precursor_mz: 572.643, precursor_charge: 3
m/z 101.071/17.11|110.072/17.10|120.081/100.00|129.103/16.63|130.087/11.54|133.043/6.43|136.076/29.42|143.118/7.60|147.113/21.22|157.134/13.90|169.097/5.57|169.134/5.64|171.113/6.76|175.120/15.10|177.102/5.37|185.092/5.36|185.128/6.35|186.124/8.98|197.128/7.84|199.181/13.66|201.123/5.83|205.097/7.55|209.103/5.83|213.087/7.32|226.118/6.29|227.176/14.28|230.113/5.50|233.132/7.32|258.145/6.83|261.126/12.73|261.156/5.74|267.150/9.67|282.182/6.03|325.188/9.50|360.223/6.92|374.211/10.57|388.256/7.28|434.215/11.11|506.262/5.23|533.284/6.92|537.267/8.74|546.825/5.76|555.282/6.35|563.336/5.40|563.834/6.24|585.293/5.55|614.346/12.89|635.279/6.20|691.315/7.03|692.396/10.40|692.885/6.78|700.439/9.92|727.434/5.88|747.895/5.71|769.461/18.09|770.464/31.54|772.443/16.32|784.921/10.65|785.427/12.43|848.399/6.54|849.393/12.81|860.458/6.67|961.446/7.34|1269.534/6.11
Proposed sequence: FGQYAGH[Carbamidomethyl]VVPTILEK [very low, 30%]
Observed mass: 1714.907 Da
Labelled peaks: 101.071 is Q immonium, 110.072 is H immonium, 120.081 is F immonium, 129.103 is y1-H2O+, 130.087 is y1-NH3+, 136.076 is Y immonium, 147.113 is y1+, 177.102 is a2+, 205.097 is b2+, 258.145 is y2-H2O+, 546.825 is y9++, 747.895 is y13-NH3++, 784.921 is y14++, 785.427 is y14++ iso1

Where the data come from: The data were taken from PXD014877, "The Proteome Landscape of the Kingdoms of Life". Sample details: organism: Gallus gallus; fraction: high-pH fraction 7. The peptides come from proteins digested with trypsin. Fragmentation: HCD; instrument: Q Exactive.